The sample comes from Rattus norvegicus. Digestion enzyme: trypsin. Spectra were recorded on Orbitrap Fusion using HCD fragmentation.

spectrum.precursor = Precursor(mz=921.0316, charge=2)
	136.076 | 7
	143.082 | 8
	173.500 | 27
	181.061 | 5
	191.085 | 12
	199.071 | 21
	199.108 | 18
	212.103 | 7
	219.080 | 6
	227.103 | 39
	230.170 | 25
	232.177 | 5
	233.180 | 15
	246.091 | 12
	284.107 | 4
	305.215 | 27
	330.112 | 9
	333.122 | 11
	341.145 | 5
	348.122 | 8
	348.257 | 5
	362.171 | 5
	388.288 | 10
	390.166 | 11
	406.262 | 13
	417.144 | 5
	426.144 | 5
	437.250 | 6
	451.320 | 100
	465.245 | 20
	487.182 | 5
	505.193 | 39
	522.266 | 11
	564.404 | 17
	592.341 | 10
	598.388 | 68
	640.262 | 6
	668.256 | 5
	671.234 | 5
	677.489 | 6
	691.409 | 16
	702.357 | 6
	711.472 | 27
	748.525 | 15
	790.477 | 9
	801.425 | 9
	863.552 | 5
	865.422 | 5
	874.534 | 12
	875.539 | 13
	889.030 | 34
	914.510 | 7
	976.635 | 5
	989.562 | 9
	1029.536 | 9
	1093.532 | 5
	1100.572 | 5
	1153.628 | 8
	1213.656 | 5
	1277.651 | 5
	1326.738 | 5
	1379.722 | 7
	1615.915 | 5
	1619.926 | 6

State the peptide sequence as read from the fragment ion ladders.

A neutral mass of 1840.049 Da follows from the precursor at m/z 921.0316 with charge 2+.

y series, read from the C-terminus, beginning at water plus a proton (19.018):
y1 451.320: +432.302 = K(+304.21)
y2 564.404: +113.084 = L/I
y3 677.489: +113.085 = L/I
y4 748.525: +71.036 = A
y5 863.552: +115.027 = D
y6 976.635: +113.083 = L/I
Step from the final y ion to the whole peptide (MH+): 864.42 = residues not identified by this step

b series, read from the N-terminus, starting from a proton (1.007):
b1 465.245: +464.238 = C(+57.02) with the terminal +304.21
b2 522.266: +57.021 = G
b 865.422: +343.156 = residues not identified by this step
b 1093.532: +228.110 = possibly D + L/I, or E + V, or M + P (order not shown)
b 1277.651: +184.119 = possibly A + L/I (order not shown)
From the last b ion up to MH+ less water: 545.39 = possibly K(+304.21) + L/I (order not shown)

Sequence with mass gaps: (+304.21)-C(+57.02)G<343.156>LDALLK(+304.21). L = Leu or Ile.

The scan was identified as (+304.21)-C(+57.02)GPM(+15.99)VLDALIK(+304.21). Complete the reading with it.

343.156 = PM(+15.99)V (calculated 343.157)
The whole peptide comes to 1840.045 Da, against 1840.049 measured.

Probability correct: 99%
Peak identities:
451.320  y1 +K(+304.21)
564.404  y2 +I
677.489  y3 +L
748.525  y4 +A
863.552  y5 +D
976.635  y6 +L
465.245  b1 +(+304.21)-C(+57.02)
522.266  b2 +G
865.422  b5 +PM(+15.99)V
1093.532  b7 +LD
1277.651  b9 +AL
702.357  b4-CH4SO
801.425  b5-CH4SO
914.510  b6-CH4SO
1029.536  b7-CH4SO
1100.572  b8-CH4SO
1213.656  b9-CH4SO
1326.738  b10-CH4SO
437.250  a1
889.030  precursor-CH4SO++
305.215  cleaved tag